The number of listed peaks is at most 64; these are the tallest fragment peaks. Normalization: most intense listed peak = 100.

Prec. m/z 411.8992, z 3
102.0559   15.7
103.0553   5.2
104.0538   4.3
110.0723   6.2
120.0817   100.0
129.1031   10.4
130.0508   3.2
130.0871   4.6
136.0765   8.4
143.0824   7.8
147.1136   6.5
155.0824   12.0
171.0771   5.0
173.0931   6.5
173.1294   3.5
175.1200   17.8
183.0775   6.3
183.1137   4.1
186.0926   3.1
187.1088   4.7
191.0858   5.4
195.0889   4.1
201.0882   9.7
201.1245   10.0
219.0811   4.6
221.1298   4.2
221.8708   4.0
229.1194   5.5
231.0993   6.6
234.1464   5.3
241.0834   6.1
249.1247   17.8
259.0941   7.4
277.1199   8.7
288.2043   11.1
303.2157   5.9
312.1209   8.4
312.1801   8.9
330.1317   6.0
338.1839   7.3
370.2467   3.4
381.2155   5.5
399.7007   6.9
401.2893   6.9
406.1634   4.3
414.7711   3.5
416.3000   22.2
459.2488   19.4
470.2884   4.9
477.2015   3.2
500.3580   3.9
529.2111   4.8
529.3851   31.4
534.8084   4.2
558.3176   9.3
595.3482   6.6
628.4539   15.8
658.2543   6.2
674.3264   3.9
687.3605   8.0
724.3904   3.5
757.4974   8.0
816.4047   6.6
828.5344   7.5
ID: FEEAEVIIRK
How sure: 0.99
Modified residues: none
Explained intensity: 60%
Protein: Organic cation/carnitine transporter 2 (SLC22A5, O76082)
Taxon: Homo sapiens
Peak identities:
102.06  imm(E)
120.08  imm(F)
129.10  y1-18
130.09  y1-17
147.11  y1
173.09  EA-28 internal
183.08  EA-18 internal
201.09  EA internal
201.12  EV-28 internal
229.12  EV internal
231.10  EE-28 internal
241.08  EE-18 internal
249.12  a2
259.09  EE internal
277.12  b2
303.22  y2
312.12  EEA-18 internal
330.13  EEA internal
370.25  y6-18(2+)
406.16  b3
414.77  y7(2+)
416.30  y3
470.29  y8-18(2+)
477.20  b4
529.39  y4
534.81  y9-18(2+)
628.45  y5
757.50  y6
828.53  y7
Probable second peptide in the scan: QASMEEVFHR/3 at m/z 411.86, with y1 175.12, y2 312.18, y3 459.25, y4 558.32, y5 687.36, y6 816.40

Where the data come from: Material from Homo sapiens was analysed. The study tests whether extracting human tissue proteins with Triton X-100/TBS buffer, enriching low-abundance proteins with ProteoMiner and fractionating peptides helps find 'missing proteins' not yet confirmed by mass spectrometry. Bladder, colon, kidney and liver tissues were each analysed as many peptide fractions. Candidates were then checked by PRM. Sample conditions: material: kidney tissue; method: LC-MS/MS, Q Exactive HF. The digesting enzyme was trypsin. Method used for fragmentation: HCD.